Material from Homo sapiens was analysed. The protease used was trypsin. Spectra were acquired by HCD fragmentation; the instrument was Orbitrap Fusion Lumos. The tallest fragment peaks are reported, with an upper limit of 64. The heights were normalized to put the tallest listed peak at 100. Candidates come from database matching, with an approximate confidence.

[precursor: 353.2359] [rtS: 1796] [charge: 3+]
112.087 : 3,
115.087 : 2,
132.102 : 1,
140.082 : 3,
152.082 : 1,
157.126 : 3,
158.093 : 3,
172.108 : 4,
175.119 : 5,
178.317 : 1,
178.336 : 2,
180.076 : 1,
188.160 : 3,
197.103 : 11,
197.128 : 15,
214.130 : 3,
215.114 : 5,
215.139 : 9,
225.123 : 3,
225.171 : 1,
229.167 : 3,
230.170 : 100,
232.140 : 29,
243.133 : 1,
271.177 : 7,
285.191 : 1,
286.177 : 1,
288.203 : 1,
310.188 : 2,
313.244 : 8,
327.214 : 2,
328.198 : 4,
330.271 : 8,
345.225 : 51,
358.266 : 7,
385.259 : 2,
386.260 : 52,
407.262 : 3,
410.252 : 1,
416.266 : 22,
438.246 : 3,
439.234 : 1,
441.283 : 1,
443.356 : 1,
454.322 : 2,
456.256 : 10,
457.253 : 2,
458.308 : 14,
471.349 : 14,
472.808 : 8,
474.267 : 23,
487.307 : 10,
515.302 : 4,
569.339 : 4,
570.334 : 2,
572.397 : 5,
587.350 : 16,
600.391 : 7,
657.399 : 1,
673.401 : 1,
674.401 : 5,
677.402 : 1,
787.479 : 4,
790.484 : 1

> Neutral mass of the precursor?
A neutral mass of 1056.686 Da follows from (m/z − 1.00728) × 3.

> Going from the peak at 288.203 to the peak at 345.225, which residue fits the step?
It works out to 57.022, which fits glycine (G) (residue mass 57.021).

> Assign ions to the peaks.
mz,ion
230.170,intact tag
345.225,y_3
587.350,y_5
471.349,b_2
458.308,y_4
456.256,internal EIGR
472.808,y_6++
600.391,b_3
271.177,y_2-NH3
572.397,a_3
569.339,y_5-H2O
328.198,y_3-NH3
112.087,Imm-R-NH3
454.322,b_2-NH3
327.214,y_3-H2O
288.203,y_2
132.102,y_1
443.356,a_2
441.283,y_4-NH3

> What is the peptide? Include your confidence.
LK(+229.16)EIGRI (confidence 95%)

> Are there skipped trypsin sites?
The chain stayed uncut after K2 and R6, which makes 2.

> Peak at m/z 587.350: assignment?
Peak at m/z 587.350, assigned y_5: the last 5 residues (EIGRI), charge 1+.

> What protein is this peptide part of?
Electron transfer flavoprotein subunit beta (ETFB, P38117), residues 249 to 255; the same sequence is also encoded elsewhere (other genes: 1).